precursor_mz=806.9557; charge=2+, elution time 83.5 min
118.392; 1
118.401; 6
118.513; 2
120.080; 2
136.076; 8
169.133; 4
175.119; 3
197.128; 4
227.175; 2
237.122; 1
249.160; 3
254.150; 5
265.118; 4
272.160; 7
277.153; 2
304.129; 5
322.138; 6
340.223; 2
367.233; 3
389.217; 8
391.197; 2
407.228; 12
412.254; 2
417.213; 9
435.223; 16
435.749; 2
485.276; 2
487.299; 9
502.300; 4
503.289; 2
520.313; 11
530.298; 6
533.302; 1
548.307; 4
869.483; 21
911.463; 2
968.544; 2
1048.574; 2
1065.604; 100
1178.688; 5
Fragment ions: y_1 +R at 175.119; y_5 at 487.299; y_9 at 869.483; y_10 +V at 968.544; y_11 +P at 1065.604; y_11^2 at 533.302; y_12 +I at 1178.688; b_3 +LGT at 272.160; b_4 +Y at 435.223; b_5 +I at 548.307; y_11-17 at 1048.574; b_3-18 at 254.150; b_4-18 at 417.213; b_5-18 at 530.298; a_4 at 407.228; a_5 at 520.313; int. PV-28 at 169.133; int. PV at 197.128; int. TY-28 at 237.122; int. YI-28 at 249.160; int. TY at 265.118; int. YI at 277.153; int. GTY-18 at 304.129; int. GTY at 322.138; int. VPGI at 367.233; imm(Y) at 136.076
Ranking:
1. LGTYIPVPGIDGAALR, highly likely
Modifications: none
Calculated monoisotopic mass: 1611.8984 Da
Precursor mass error: -1.0 ppm
Bonds covered: 7 of 15
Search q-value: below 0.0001
Protein: Protein translocase subunit SecY (secY, A1B048)
Position in protein: 39-54
Protein's organism: Paracoccus denitrificans
Residues the ladder does not order: L1-T3, P8-D11, G12-L15

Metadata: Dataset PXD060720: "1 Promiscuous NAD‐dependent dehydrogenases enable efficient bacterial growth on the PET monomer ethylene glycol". The sample is from Paracoccus denitrificans SD1. Sample details: material: cells. Proteins were cut into peptides with trypsin. Mass spectrometer: Orbitrap Exploris 480. Fragmentation method: HCD.